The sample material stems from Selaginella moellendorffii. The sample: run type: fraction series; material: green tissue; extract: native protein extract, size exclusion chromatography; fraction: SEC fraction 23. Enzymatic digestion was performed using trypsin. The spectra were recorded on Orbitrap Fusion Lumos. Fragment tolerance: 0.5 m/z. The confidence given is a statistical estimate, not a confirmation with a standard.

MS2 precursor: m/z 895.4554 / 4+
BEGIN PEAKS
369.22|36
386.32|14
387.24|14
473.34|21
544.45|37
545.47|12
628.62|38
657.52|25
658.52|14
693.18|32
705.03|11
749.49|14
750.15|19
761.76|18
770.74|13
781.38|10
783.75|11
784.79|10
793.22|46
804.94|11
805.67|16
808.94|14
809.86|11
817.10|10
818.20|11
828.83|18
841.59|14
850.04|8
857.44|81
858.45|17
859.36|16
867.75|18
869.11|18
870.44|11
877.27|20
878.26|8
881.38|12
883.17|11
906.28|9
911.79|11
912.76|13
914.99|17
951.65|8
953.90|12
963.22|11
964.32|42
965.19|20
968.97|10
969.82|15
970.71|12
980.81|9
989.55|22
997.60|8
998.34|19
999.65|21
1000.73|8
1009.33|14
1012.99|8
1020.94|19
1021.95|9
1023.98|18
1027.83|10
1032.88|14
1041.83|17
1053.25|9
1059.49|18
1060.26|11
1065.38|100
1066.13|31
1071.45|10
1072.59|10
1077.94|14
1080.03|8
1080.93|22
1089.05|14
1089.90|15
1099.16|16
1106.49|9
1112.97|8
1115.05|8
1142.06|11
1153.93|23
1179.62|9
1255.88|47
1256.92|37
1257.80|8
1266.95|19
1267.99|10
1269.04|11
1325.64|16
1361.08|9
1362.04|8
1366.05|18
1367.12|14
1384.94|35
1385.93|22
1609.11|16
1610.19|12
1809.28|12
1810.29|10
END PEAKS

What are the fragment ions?
y4	386.32
y5	473.34
y6	544.45
y7	657.52
y9	841.59
y13	1255.88
y13(2+)	628.62
y14	1384.94
y14(2+)	693.18
y16(2+)	793.22
y20(2+)	964.32
y21(2+)	1020.94
y23(2+)	1142.06
b4	387.24
b11	1071.45
b20(2+)	998.34
b21(2+)	1041.83
b25(2+)	1269.04
b23-18(2+)	1153.93
b4-18 or y4-17	369.22
y8 or b15(2+)	770.74
y6+i	545.47
y7+i	658.52
y13+i	1256.92
y14+i	1385.93

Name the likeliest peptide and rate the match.
[Acetyl]-AATTPSDGNLTLIELLVDGASLEPDSDALIASGGPR [firm]

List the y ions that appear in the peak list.
y4, y5, y6, y7, y9, y13, y14, y16, y20, y21 and y23.

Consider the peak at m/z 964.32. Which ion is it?
The ion y20(2+) accounts for m/z 964.32: the last 20 residues (VDGASLEPDSDALIASGGPR), charge 2+.

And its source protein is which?
4-coumarate--CoA ligase (SELMODRAFT_272150, D8T4S9), residues 2 to 37; the same sequence is also encoded elsewhere (other genes: 1).